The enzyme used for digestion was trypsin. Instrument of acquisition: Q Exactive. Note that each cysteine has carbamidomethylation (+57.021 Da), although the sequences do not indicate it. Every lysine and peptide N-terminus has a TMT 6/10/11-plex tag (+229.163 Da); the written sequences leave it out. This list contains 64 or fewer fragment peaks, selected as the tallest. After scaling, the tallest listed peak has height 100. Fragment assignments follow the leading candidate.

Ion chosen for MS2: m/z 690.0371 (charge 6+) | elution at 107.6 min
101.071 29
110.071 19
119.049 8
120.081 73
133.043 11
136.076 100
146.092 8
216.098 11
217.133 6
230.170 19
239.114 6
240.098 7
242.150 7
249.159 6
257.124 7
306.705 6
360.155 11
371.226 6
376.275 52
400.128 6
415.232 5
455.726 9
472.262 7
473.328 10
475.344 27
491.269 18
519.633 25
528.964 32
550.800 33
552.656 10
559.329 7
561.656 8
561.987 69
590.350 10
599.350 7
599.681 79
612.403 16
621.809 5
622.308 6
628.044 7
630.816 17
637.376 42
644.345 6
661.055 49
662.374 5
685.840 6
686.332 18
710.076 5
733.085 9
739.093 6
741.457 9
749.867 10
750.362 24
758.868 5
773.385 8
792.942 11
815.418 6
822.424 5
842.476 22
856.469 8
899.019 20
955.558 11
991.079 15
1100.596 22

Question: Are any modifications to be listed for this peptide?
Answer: None.

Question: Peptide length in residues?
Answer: A total of 29 residues.

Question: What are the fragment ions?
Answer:
376.275 → y(1) +K
475.344 → y(2) +V
612.403 → y(3) +H
306.705 → y(3)++
371.226 → y(4)++ +E
856.469 → y(5) +D
1100.596 → y(7) +PF
550.800 → y(7)++
630.816 → y(8)++ +C
758.868 → y(10)++ +QQ
815.418 → y(11)++ +L
644.345 → b(4)
773.385 → b(5) +E
455.726 → b(6)++ +H
472.262 → b(8)+++ +FK
491.269 → b(9)+++ +G
792.942 → b(10)++ +L
528.964 → b(10)+++
842.476 → b(11)++ +V
561.987 → b(11)+++
899.019 → b(12)++ +L
599.681 → b(12)+++
955.558 → b(13)++ +I
637.376 → b(13)+++
991.079 → b(14)++ +A
661.055 → b(14)+++
710.076 → b(15)+++ +F
739.093 → b(16)+++ +S
621.809 → y(8)-H2O++
622.308 → y(8)-NH3++
685.840 → y(9)-H2O++
686.332 → y(9)-NH3++
749.867 → y(10)-H2O++
750.362 → y(10)-NH3++
216.098 → internal-SQ
242.150 → internal-LQ
257.124 → internal-QQ
360.155 → internal-PFD
101.071 → imm Q
110.071 → imm H
120.081 → imm F
133.043 → imm C(cam)
136.076 → imm Y
230.170 → cleaved tag

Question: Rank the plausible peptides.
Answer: DLGEEHFKGLVLIAFSQYLQQCPFDEHVK (prob. 0.99)

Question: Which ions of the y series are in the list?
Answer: y1, y2, y3, y4, y5, y7, y8, y10 and y11.